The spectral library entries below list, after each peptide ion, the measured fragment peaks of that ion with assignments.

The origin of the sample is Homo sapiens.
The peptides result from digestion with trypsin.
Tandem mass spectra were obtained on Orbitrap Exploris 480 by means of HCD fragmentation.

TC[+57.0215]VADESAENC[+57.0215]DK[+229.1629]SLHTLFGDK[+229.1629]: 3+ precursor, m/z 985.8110
110.071 16 imm(H)
119.081 31
133.043 5 imm(C(cam))
138.055 17
145.098 4
168.065 8
171.077 5
175.119 4
176.160 3
186.076 5
204.086 11
227.046 7
230.170 50 tag ion
232.112 5 C[+57.0215]V-CO internal
234.091 11 a2
239.114 3 HT internal
248.179 6
260.107 3 C[+57.0215]V internal
262.085 56 b2
270.145 19
315.258 7
343.254 21
361.153 15 b3
376.276 36 y1
432.192 4 b4
475.288 5
491.305 4 y2
503.285 23
514.793 3 y7-H2O 2+
523.796 4 y7 2+
529.206 3 b5-H2O
548.324 25 y3
558.335 4
586.326 8
643.346 10
695.392 28 y4
702.380 8
730.375 13
769.378 4
787.397 29
802.483 19 y10 2+
808.475 20 y5
872.485 18
900.481 25
909.524 26 y6
940.511 4
968.514 11
969.502 100
997.036 6 y13 2+
1046.580 15 y7
1061.562 6 y14 2+
1097.072 6 y15 2+
1132.083 4 y16-NH3 2+
1140.598 8 y16 2+
1159.667 4 y8
1196.604 5 y17-NH3 2+
1205.094 6
1246.695 6 y9
1262.618 6 y18 2+
1289.628 4 y19-NH3 2+
1298.171 8
1298.632 10
1347.674 4 y20 2+
1446.824 3
ID confidence: confident

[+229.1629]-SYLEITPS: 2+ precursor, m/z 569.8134
110.071 16
120.081 25
135.828 5
136.076 12 imm(Y)
175.119 6
199.107 6 TP internal
203.102 96 y2
203.125 9
230.170 53 tag ion
235.744 5
248.181 10
285.680 6
317.202 13 b1
336.701 9
345.109 8
358.229 9
371.999 5
376.276 22
433.297 8
452.271 6 a2
457.291 6
471.315 9
480.261 25 b2
487.310 5
505.316 6
519.817 5
593.349 37 b3
694.399 10 a4
722.391 100 b4
771.013 5
807.493 6
835.481 13 b5
ID confidence: confident